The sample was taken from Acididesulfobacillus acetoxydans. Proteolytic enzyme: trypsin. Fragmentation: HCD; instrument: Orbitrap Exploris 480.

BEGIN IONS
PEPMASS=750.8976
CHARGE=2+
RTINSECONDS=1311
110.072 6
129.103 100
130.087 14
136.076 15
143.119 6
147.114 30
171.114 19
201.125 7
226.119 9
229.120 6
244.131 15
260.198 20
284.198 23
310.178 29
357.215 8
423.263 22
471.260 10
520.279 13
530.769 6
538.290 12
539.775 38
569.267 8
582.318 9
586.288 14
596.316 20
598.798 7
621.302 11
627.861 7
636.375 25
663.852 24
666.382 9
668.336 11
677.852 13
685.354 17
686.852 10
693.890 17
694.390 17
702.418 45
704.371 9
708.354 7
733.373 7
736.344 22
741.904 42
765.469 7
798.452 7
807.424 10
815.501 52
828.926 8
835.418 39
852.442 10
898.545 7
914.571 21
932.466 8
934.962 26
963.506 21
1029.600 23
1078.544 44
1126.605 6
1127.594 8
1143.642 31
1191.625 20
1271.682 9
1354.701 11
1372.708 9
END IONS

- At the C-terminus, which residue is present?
  Lysine [K].

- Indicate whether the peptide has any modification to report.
  No modification to report.

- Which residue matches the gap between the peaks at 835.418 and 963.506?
  The gap equals 128.088 and corresponds to lysine (K), which has a residue mass of 128.095.

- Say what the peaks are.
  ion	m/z
y1	147.114
y2	310.178
y3	423.263
y4	538.290
y5	666.382
b6	736.344
b7	835.418
b8	963.506
b9	1078.544
b9²⁺	539.775
b10	1191.625
b10²⁺	596.316
b11	1354.701
b11²⁺	677.852
y1-H2O	129.103
y1-NH3	130.087
y4-H2O	520.279
b9-H2O²⁺	530.769
a6	708.354
a7	807.424
p-H2O²⁺	741.904
immonium Y	136.076

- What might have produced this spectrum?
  {"MRDSFVVKDLYK": "secure"}
Likely also present: IDKNDVLGGQSILK/2 at m/z 750.43, with b2 229.120, y2 260.198, b3 357.215, b4 471.260, b5 586.288, b6 685.354, y7 702.418, y8 815.501, y9 914.571, y10 1029.600, y11 1143.642